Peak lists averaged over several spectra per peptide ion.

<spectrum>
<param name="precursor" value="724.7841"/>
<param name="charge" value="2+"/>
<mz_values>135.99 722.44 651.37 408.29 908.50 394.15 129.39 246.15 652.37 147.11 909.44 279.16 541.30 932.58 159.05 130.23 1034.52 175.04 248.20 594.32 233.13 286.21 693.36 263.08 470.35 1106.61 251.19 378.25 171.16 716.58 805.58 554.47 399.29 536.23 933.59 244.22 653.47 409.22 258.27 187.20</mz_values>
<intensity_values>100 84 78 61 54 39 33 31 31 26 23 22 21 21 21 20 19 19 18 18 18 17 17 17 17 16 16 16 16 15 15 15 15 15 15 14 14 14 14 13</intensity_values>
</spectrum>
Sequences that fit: {"YDDM[Oxidation]WAGWC[Carbamidomethyl]TK": "99%"}
Residues whose order the peaks leave open: Y1-D2
Peak labels: 722.44 (y6); 651.37 (y5); 408.29 (y3); 908.50 (y7); 394.15 (b3); 652.37 (y5 iso1); 147.11 (y1); 909.44 (y7 iso1); 279.16 (b2); 541.30 (b4); 159.05 (immonium W); 248.20 (y2); 594.32 (y4); 251.19 (a2); 409.22 (y3 iso1)

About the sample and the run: This one is from Zea mays. Fragmentation mode: HCD. Fragment tolerance: 0.5 m/z.